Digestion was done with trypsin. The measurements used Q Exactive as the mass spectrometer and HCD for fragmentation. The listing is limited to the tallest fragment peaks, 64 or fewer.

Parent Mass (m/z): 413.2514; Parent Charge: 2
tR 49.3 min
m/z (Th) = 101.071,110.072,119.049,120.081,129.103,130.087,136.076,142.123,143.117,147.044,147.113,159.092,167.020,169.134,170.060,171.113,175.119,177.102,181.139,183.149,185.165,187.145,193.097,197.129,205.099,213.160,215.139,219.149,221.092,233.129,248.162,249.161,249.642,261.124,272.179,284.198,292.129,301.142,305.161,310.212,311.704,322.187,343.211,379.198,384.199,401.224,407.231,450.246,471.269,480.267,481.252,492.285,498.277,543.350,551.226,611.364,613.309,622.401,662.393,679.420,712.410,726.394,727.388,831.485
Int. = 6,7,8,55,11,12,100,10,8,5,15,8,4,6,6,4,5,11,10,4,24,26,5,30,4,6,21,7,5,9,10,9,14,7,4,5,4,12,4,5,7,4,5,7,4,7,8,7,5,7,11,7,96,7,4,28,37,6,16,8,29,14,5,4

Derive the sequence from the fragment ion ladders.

The precursor sits at m/z 413.2514 with charge 2+, so the neutral mass is 824.488 Da.

Beginning at water plus a proton (19.018), read the y ions from the C-terminus:
y1 181.139: +162.121 = R(+6.02)
y3 401.224: +220.085 = a gap consistent with G + Y
y4 498.277: +97.053 = P
y5 611.364: +113.087 = L/I
y6 712.410: +101.046 = T
Remaining mass between the last y ion and MH+: 113.09 = L/I

The steps fix LTLP<220.085>R[+6.0201], where a mass stands for residues that they leave open. Mass does not tell L from I, so L stands for either.

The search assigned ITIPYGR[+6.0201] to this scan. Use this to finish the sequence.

YG accounts for the 220.085 gap (calc. 220.085).
The whole peptide comes to 824.485 Da, against 824.488 measured.

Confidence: 99%
Peak annotations: 136.076 Y immonium; 181.139 y1; 187.145 a2; 193.097 internal-YG-CO; 197.129 b2-H2O; 215.139 b2; 221.092 internal-YG; 233.129 internal-PY-CO; 249.642 y4++; 261.124 internal-PY; 310.212 b3-H2O; 384.199 y3-NH3; 401.224 y3; 480.267 y4-H2O; 481.252 y4-NH3; 498.277 y4; 611.364 y5; 712.410 y6